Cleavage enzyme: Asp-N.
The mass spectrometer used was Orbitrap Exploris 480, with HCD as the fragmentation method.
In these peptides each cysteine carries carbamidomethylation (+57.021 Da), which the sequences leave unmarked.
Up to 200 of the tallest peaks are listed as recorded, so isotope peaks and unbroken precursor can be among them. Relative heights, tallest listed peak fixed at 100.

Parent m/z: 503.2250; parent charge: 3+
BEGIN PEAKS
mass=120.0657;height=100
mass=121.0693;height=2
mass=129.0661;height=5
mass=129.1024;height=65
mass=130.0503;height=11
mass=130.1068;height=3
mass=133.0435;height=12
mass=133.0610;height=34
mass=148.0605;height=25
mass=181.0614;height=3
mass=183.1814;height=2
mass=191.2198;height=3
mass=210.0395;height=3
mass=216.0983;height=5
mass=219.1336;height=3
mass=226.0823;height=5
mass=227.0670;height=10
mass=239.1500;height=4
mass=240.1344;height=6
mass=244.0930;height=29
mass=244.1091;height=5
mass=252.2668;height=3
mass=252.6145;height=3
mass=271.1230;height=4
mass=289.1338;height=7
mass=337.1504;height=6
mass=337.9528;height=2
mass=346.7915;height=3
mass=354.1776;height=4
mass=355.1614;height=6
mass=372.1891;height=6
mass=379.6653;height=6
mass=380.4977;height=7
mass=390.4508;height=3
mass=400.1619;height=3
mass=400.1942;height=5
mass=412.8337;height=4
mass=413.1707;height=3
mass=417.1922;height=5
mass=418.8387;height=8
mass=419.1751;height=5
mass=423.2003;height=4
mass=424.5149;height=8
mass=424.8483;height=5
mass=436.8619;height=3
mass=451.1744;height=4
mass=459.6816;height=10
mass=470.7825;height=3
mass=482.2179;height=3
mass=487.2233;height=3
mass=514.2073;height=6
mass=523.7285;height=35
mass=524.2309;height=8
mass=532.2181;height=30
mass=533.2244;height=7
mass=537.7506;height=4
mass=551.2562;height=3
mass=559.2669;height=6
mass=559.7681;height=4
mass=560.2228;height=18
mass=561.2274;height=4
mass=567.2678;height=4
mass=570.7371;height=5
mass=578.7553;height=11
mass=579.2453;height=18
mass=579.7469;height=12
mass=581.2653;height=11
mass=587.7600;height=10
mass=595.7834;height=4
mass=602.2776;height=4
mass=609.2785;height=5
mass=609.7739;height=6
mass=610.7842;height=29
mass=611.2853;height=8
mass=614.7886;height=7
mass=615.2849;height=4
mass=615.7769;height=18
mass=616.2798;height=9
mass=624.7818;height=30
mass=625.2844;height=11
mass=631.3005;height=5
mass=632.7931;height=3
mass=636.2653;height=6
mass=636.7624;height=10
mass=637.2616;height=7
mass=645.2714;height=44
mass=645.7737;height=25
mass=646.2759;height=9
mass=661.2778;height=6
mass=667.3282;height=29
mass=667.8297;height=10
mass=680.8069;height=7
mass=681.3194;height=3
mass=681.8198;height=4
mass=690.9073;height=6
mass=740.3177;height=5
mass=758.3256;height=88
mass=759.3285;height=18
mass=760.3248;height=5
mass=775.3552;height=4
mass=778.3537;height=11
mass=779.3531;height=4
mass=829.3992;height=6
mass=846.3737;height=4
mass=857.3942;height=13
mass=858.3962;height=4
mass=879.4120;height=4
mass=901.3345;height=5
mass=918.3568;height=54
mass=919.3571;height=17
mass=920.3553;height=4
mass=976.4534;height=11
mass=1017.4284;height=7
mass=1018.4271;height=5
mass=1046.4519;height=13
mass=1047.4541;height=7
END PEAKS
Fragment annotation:
120.0657 y1
219.1336 y2
778.3537 y6
976.4534 y8
632.7931 y10++
244.0930 b2
372.1891 b3
532.2181 b4
1046.4519 b8
523.7285 b8++
587.7600 b9++
645.2714 b10++
226.0823 b2-H2O
227.0670 b2-NH3
354.1776 b3-H2O
355.1614 b3-NH3
514.2073 b4-H2O
578.7553 b9-H2O++
579.2453 b9-NH3++
636.2653 b10-H2O++
636.7624 b10-NH3++
216.0983 a2
400.1942 internal RQD
417.1922 internal QKC
560.2228 internal CRQD
758.3256 internal PTCRQD
133.0435 imm(C(cam))
121.0693 y1 M+1
524.2309 b8++ M+1
533.2244 b4 M+1
561.2274 internal CRQD M+1
579.7469 b9-NH3++ M+1
637.2616 b10-NH3++ M+1
645.7737 b10++ M+1
646.2759 b10++ M+2
759.3285 internal PTCRQD M+1
760.3248 internal PTCRQD M+2
779.3531 y6 M+1
1047.4541 b8 M+1
Call: DQKCPTCRQDVT
Confidence: secure, 99%
Modifications: only the fixed ones
Calculated mass: 1506.6555 Da
Bond coverage: 8 of 11
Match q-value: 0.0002